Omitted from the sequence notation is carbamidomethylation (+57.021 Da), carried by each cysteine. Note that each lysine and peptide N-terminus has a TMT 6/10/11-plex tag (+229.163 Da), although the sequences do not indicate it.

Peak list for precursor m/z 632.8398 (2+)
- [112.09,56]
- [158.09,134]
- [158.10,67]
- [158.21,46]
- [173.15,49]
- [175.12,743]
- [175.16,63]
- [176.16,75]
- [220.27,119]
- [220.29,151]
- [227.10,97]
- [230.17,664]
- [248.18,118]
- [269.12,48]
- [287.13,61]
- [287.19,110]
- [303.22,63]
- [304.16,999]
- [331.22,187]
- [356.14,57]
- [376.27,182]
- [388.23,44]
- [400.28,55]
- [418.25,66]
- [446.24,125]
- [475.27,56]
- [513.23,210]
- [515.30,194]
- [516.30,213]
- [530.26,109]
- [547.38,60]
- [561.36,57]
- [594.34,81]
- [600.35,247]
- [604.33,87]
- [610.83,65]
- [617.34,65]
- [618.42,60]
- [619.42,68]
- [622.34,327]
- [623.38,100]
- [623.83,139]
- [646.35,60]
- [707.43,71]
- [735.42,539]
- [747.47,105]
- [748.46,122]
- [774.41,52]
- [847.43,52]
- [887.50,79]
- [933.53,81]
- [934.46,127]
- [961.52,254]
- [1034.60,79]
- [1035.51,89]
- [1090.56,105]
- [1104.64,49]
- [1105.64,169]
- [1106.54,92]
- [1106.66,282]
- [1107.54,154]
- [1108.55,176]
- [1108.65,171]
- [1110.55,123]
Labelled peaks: 175.12 = y1; 304.16 = y2; 530.26 = y4; 847.43 = y7; 934.46 = y8; 331.22 = b1; 418.25 = b2; 475.27 = b3; 622.34 = b4; 735.42 = b5; 961.52 = b7; 1090.56 = b8; 158.09 = y1-NH3; 287.13 = y2-NH3; 513.23 = y4-NH3; 604.33 = b4-H2O; 303.22 = a1; 594.34 = a4; 707.43 = a5; 933.53 = a7; 623.83 = p-H2O^2; 227.10 = int(PE); 356.14 = int(PEE); 112.09 = imm R-NH3; 230.17 = intact tag
Sequence: TSGFLPEER (prob. 99%)
Formula: C53[13C]4H90N13[15N]O18
Precursor error: -0.9 ppm
Cleavages seen: 7 of 8
Taxon: Oceanidesulfovibrio marinus
Precursor neutral mass: 1263.665 Da
Residues the ladder does not order: P6-E7

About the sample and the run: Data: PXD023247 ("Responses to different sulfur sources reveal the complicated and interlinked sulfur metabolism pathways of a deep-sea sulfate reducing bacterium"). The sample under study is from Oceanidesulfovibrio marinus. Recorded for this sample: run type: fraction series; strain: CS1; material: cells. Digested with trypsin. Spectra from Q Exactive Plus, fragmentation method HCD.